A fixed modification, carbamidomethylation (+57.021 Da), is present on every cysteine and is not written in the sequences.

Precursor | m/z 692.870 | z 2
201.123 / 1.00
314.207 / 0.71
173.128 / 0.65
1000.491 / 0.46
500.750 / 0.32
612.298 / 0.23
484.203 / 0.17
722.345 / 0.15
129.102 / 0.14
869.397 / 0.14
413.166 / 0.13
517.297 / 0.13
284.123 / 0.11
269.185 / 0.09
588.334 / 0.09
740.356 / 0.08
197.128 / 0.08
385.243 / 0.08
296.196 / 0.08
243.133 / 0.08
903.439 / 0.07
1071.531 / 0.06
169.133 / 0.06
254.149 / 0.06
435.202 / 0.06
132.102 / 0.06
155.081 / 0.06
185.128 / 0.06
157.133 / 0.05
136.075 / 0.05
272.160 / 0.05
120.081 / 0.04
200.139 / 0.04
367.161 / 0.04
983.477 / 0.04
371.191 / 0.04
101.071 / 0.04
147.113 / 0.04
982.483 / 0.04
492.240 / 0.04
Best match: SILAPGEEAKQEL
Estimated confidence: 99%
Modifications: none
Calculated mass: 1383.7246 Da
Matched intensity: 81%
Backbone bonds with an ion: 7 of 12
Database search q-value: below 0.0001
Species: Phaeodactylum tricornutum
Observed mass: 1383.725 Da
Stretches of unproven order: S1-I2, G6-E8, K10-E12
Assigned peaks: 101.071 Q immonium, 132.102 y1, 155.081 int(PG), 157.133 int(LA-CO), 173.128 a2, 185.128 int(LA), 200.139 int(AK), 201.123 b2, 243.133 y2-H2O, 284.123 int(PGE), 296.196 b3-H2O, 314.207 b3, 371.191 y3-H2O, 385.243 b4, 413.166 int(PGEE), 484.203 int(PGEEA), 492.240 y9-NH3^2, 500.750 y9^2, 517.297 y4, 588.334 y5, 612.298 int(PGEEAK), 903.439 y8, 982.483 y9-H2O, 1000.491 y9, 1071.531 y10

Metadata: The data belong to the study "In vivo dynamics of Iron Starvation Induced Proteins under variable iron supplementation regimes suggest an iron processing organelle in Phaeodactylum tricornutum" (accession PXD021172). The origin of the sample is Phaeodactylum tricornutum. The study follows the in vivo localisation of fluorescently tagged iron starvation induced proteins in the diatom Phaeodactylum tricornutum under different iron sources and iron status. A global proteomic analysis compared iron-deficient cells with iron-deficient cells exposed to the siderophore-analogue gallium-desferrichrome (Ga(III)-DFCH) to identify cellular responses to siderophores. Cells grown in Mf medium, then 3 days iron-deficient ± 1 µM Ga(III)-DFCH; sonication with digitonin, acetone precipitation, trypsin digestion, ZipTip desalting; nanoLC C18 50 cm, 2 h gradient, Q Exactive Plus, HCD Top20 DDA. Conditions of this sample: material: cells. Cleavage enzyme: trypsin. MS/MS acquired on Q Exactive Plus.